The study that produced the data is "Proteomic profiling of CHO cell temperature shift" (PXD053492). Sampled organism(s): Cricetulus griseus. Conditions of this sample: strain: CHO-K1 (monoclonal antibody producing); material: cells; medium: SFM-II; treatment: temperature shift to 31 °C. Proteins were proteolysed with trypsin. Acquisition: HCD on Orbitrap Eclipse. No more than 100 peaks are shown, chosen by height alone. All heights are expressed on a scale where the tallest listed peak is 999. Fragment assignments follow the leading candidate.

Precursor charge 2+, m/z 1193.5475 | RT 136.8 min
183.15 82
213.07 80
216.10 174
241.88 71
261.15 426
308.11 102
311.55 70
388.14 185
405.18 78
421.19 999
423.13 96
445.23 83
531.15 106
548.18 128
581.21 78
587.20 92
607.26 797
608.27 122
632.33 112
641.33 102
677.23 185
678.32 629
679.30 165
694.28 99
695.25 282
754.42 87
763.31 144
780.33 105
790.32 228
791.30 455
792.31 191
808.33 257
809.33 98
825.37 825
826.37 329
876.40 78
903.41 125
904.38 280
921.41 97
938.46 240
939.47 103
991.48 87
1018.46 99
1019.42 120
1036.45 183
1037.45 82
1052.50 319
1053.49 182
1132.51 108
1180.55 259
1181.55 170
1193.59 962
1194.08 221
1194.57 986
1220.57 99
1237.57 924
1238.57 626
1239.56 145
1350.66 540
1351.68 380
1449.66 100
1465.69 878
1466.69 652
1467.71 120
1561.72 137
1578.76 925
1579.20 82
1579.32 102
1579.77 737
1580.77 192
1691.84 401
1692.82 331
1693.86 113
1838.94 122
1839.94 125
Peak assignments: 216.10 b(2)+, 261.15 y(3)+, 308.11 int. C[Carbamidomethyl]F, 388.14 b(4)+, 421.19 y(4)+, 423.13 int. DC[Carbamidomethyl]F, 531.15 b(5)-NH3+, 548.18 b(5)+, 607.26 y(5)+, 608.27 y(5)+ iso1, 677.23 b(6)-H2O+, 695.25 b(6)+, 790.32 b(7)-H2O+, 791.30 b(7)-NH3+, 808.33 b(7)+, 809.33 b(7)+ iso1, 825.37 y(7)+, 826.37 y(7)+ iso1, 903.41 b(8)-H2O+, 904.38 b(8)-NH3+, 921.41 b(8)+, 938.46 y(8)+, 991.48 y(17)-NH3++, 1019.42 b(9)-NH3+, 1036.45 b(9)+, 1037.45 b(9)+ iso1, 1052.50 y(9)+, 1132.51 b(10)-NH3+, 1180.55 y(10)+, 1181.55 y(10)+ iso1, 1220.57 y(11)-NH3+, 1237.57 y(11)+, 1238.57 y(11)+ iso1, 1350.66 y(12)+, 1465.69 y(13)+, 1466.69 y(13)+ iso1, 1561.72 b(14)+, 1578.76 y(14)+, 1579.77 y(14)+ iso1, 1580.77 y(14)+ iso2, 1691.84 y(15)+, 1838.94 y(16)+, 1839.94 y(16)+ iso1
Peptide matches:
1. NTGDC[Carbamidomethyl]FILDLGQNIFAWC[Carbamidomethyl]GGK [firm]
Mass error: -3.2 ppm; Intensity explained: 69%; Bonds covered: 15 of 20; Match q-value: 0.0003; Neutral mass: 2385.080 Da; Peptide ends: one end was not made by the enzyme